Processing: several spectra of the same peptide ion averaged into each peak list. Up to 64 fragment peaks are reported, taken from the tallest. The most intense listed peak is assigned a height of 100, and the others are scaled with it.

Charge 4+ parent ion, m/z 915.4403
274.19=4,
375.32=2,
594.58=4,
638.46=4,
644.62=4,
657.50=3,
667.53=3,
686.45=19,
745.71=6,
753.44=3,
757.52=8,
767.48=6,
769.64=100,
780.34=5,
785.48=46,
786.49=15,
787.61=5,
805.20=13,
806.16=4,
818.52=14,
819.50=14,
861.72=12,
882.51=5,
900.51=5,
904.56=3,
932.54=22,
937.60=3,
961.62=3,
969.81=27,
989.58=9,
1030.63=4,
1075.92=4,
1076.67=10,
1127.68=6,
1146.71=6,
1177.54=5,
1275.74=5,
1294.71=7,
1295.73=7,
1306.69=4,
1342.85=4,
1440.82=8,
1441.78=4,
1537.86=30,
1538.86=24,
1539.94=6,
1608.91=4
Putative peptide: EREEAAVFGSETTTNVTDLAPPTDVKDEWPEPK
Match probability: 0.90
Other contenders: none
Formula: C159H244N40O59
Theoretical neutral mass: 3657.7322 Da
Explained intensity: 70%
Peak labels: 769.64 [y(13)++], 785.48 [y(6) or b(7)], 1537.86 [y(13)], 969.81 [y(17)++ or b(18)++], 1538.86 [y(13) M+1], 932.54 [b(8)], 686.45 [b(6)], 805.20 [y(14)++], 861.72 [b(16)++ or y(15)++], 989.58 [b(9)], 757.52 [a(7)], 1440.82 [y(12)], 1127.68 [y(9)], 900.51 [y(7)], 882.51 [y(7)-H2O], 1608.91 [y(14)], 1441.78 [y(12) M+1], 1306.69 [b(12)], 638.46 [y(5)-H2O], 904.56 [a(8)]

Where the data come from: The material is from Zea mays. Fragmentation was carried out by HCD. The fragment scans are low resolution (about ±0.5 m/z).